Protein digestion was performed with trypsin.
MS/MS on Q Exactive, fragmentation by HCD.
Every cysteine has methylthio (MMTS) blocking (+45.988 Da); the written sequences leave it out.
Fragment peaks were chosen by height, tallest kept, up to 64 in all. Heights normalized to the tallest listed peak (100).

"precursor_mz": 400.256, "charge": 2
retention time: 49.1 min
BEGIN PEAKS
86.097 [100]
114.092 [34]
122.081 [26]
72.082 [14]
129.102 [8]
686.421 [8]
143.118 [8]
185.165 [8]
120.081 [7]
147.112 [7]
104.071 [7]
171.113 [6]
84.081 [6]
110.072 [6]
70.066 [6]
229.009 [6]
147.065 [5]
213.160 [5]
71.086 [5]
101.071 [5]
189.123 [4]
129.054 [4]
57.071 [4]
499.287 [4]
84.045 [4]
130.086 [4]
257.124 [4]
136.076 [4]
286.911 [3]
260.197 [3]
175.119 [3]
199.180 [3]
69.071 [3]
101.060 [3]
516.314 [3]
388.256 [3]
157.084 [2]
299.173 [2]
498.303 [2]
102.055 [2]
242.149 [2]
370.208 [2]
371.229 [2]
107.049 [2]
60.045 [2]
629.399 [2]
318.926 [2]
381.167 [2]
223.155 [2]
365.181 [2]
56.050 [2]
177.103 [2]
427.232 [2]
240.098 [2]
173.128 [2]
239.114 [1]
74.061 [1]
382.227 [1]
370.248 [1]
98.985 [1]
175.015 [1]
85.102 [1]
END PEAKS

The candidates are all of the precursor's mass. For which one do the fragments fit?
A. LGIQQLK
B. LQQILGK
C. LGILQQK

A, that is, LGIQQLK.

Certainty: high, 99%
Peaks accounted for: y1 +K = 147.112 | y2 +L = 260.197 | y3 +Q = 388.256 | y4 +Q = 516.314 | y5 +I = 629.399 | y6 +G = 686.421 | b2 +LG = 171.113 | y1-H2O = 129.102 | y1-NH3 = 130.086 | y3-H2O = 370.248 | y3-NH3 = 371.229 | y4-H2O = 498.303 | y4-NH3 = 499.287 | a2 = 143.118 | int. GIQ = 299.173 | int. IQQ = 370.208 | int. GIQQ = 427.232 | immonium Q-NH3 = 84.045 | immonium K-NH3 = 84.081 | immonium L/I = 86.097 | immonium Q = 101.071